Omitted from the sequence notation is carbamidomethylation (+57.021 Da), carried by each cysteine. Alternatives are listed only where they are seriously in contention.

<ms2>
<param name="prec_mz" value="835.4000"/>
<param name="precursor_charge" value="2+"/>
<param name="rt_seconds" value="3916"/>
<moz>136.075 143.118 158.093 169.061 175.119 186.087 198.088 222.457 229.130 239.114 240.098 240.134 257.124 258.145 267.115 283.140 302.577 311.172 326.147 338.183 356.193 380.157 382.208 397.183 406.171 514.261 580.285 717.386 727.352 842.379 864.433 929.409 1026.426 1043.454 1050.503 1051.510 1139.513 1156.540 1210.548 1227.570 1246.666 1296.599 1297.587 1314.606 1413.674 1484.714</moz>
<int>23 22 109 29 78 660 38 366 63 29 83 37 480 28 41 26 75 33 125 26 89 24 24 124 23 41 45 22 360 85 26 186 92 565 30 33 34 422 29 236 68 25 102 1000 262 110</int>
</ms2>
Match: NAAVSAINSDFNQYR, probability 99%
Modifications: none
Precursor mass error: -0.1 ppm
Cleavages seen: 12 of 14
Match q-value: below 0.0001
Protein: Kynurenine--oxoglutarate transaminase 1 (KK1_006887, A0A151U4J3)
Observed mass: 1668.785 Da
Peak identities:
y1 +R	175.119
y2 +Y	338.183
y4 +NQ	580.285
y5 +F	727.352
y6 +D	842.379
y7 +S	929.409
y8 +N	1043.454
y9 +I	1156.540
y10 +A	1227.570
y11 +S	1314.606
y12 +V	1413.674
y13 +A	1484.714
b2 +NA	186.087
b3 +A	257.124
b4 +V	356.193
b6 +SA	514.261
y8-17	1026.426
y9-17	1139.513
y10-17	1210.548
y11-18	1296.599
y11-17	1297.587
b2-17	169.061
b3-18	239.114
b3-17	240.098
a2	158.093
a3	229.130
internal AVS-18	240.134
internal AVS	258.145
internal NQY	406.171
imm(Y)	136.075

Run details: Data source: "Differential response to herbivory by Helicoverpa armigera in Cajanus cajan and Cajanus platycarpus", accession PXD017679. This sample is of Cajanus cajan origin. Sample conditions: material: leaf. Protease for the digest: trypsin. The peptides were measured on Q Exactive HF.